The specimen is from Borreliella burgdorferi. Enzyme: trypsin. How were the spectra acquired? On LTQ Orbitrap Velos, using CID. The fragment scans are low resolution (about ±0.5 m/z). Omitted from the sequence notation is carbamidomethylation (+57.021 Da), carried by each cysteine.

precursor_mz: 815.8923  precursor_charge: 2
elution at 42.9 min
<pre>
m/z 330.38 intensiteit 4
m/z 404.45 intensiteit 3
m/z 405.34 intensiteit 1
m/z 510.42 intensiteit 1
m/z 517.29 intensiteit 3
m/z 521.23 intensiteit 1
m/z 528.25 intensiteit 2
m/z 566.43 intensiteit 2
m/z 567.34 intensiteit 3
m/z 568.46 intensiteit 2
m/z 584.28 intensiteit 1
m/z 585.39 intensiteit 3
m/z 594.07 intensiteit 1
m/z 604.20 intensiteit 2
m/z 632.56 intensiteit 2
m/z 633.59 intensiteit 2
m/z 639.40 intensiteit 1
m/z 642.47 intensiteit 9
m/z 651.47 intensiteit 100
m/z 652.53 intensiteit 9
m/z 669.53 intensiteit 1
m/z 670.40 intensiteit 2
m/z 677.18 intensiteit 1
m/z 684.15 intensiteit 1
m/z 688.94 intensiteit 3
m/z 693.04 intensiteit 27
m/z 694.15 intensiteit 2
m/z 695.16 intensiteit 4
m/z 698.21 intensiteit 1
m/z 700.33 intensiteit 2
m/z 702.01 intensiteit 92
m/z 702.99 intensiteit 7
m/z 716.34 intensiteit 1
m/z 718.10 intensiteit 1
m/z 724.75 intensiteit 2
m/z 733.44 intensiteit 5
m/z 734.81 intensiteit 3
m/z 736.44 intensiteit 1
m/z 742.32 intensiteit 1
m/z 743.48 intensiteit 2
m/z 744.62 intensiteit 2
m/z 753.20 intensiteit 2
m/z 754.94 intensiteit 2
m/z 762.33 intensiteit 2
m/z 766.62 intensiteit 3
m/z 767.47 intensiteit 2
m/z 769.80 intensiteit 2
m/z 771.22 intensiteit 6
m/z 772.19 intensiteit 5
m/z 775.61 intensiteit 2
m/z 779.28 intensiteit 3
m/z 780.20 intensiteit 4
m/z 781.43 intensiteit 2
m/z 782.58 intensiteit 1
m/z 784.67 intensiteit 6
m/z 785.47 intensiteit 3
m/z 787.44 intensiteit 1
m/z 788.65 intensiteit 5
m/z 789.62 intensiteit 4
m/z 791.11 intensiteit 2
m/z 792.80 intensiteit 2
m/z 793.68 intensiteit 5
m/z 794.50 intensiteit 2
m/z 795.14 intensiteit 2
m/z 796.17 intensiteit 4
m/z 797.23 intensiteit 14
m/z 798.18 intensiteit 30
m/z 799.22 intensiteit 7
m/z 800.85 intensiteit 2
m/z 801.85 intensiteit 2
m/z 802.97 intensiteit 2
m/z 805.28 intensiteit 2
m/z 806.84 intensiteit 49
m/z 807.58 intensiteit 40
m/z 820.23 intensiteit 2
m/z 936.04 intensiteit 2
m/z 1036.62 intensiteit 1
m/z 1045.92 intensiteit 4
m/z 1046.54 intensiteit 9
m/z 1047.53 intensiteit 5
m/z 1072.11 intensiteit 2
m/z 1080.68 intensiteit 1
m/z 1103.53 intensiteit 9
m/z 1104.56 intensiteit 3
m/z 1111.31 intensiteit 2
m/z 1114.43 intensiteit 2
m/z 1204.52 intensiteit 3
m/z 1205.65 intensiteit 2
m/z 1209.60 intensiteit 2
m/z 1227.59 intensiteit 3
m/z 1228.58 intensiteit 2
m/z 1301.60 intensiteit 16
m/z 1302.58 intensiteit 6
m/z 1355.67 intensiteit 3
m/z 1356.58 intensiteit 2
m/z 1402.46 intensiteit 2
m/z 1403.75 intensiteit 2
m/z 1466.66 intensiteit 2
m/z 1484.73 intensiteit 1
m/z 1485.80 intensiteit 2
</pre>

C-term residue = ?
The residue is lysine (K).

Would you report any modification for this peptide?
No, there is none to report.

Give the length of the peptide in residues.
Peptide length = 15 residues.

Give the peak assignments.
y4 at 517.29 | y6 at 733.44 | y9 at 1046.54 | y10 at 1103.53 | y11 at 1204.52 | y12 at 1301.60 | y12²⁺ at 651.47 | y13²⁺ at 702.01 | y14²⁺ at 766.62 | b3 at 330.38 | b5 at 528.25 | b6 at 585.39 | b12 at 1227.59 | b13 at 1355.67 | y12-H2O²⁺ at 642.47 | y13-H2O²⁺ at 693.04 | b6-H2O at 567.34 | b12-H2O at 1209.60 | precursor-H2O²⁺ at 806.84 | b6-H2O+i at 568.46 | y9+i at 1047.53 | y10+i at 1104.56 | y11+i at 1205.65 | b12+i at 1228.58 | y12+i at 1302.58 | b13+i at 1356.58

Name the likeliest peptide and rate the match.
VETPTGPESTDIQEK [0.99]